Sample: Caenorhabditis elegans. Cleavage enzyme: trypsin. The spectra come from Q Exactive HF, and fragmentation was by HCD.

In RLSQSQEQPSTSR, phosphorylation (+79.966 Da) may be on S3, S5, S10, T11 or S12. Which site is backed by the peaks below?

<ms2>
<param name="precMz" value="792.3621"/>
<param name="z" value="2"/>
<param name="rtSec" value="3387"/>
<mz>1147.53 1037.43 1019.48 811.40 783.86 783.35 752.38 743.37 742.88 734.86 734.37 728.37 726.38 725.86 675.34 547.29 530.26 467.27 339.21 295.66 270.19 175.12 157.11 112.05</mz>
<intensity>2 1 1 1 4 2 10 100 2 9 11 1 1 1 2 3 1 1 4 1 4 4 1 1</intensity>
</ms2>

The modification is placed on S3, which gives RLS(ph)QSQEQPSTSR. With the modification on S3 there is a fit to y(9) at 1019.48 and y(10) at 1147.53; with it on S5 there is not. Ion evidence (y(5) at 547.29, y(6) at 675.34 and y(10) at 1147.53) fits S3, not S10. Looking at y(5) at 547.29, y(6) at 675.34 and y(10) at 1147.53, the match is with S3, not with T11.

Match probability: 0.99
Assignments: 175.12 [y(1)], 547.29 [y(5)], 675.34 [y(6)], 1019.48 [y(9)], 1147.53 [y(10)], 270.19 [b(2)], 1037.43 [b(8)], 157.11 [y(1)-H2O], 530.26 [y(5)-NH3], 339.21 [b(3)-H3PO4], 467.27 [b(4)-H3PO4], 811.40 [b(7)-H3PO4], 743.37 [p-H3PO4²⁺], 783.35 [p-H2O²⁺], 783.86 [p-NH3²⁺]